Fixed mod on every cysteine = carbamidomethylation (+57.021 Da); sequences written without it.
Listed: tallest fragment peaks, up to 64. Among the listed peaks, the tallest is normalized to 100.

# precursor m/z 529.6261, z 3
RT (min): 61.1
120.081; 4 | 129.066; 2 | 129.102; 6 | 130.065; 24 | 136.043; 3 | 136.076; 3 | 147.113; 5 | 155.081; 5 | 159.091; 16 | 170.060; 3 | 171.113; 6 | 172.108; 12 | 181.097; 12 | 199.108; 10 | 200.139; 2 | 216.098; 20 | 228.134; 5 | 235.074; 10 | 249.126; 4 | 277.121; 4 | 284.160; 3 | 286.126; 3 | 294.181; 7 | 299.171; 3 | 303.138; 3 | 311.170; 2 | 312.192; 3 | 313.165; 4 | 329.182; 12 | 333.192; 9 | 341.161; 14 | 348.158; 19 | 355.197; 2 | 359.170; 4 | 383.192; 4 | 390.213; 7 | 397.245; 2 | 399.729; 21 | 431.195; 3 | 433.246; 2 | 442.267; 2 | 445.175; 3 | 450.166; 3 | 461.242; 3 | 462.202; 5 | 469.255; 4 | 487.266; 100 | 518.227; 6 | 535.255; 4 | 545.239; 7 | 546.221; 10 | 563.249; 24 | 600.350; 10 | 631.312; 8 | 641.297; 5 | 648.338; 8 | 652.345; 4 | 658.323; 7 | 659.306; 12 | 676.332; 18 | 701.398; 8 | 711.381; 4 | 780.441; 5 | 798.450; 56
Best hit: TNLAM[+31.9898]LIPTIPGWK, probability 0.90
Modified residues: dioxidation on M5; Elemental formula: C73H119N17O20S; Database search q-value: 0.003; Protein match: Phosphoenolpyruvate carboxykinase [GTP] (pckG, A3DJE3); Precursor neutral mass: 1585.856 Da; Order taken from the database: T1-N2, A4-M5
Assignments:
y1	147.113
y2	333.192
y3	390.213
y4	487.266
y5	600.350
y6	701.398
y7	798.450
y7++	399.729
b2	216.098
b3	329.182
b5	563.249
b6	676.332
y1-H2O	129.102
y4-H2O	469.255
y7-H2O	780.441
b3-H2O	311.170
b4-NH3	383.192
b5-H2O	545.239
b5-NH3	546.221
b6-H2O	658.323
b6-NH3	659.306
a5	535.255
a6	648.338
internal PG	155.081
internal PT-CO	171.113
internal PT-H2O	181.097
internal PT	199.108
internal NL-CO	200.139
internal NL	228.134
internal AM[+31.9898]	235.074
internal M[+31.9898]L-CO	249.126
internal M[+31.9898]L	277.121
internal IPT-H2O	294.181
internal NLA	299.171
internal IPT	312.192
internal PGW	341.161
internal LAM[+31.9898]	348.158
internal LAM[+31.9898]L	461.242
internal NLAM[+31.9898]	462.202
internal PTIPGW	652.345
imm(W)	159.091

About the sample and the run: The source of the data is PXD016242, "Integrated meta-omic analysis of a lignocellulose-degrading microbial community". Conditions of this sample: organism: SEM1b microbial consortium (Ruminiclostridium thermocellum, Coprothermobacter proteolyticus, Methanothermobacter thermautotrophicus and others); material: cells from culture; medium: spruce cellulose medium; time: 23 h. Proteolysis was carried out with trypsin. The instrument was Q Exactive, and the fragmentation method was HCD.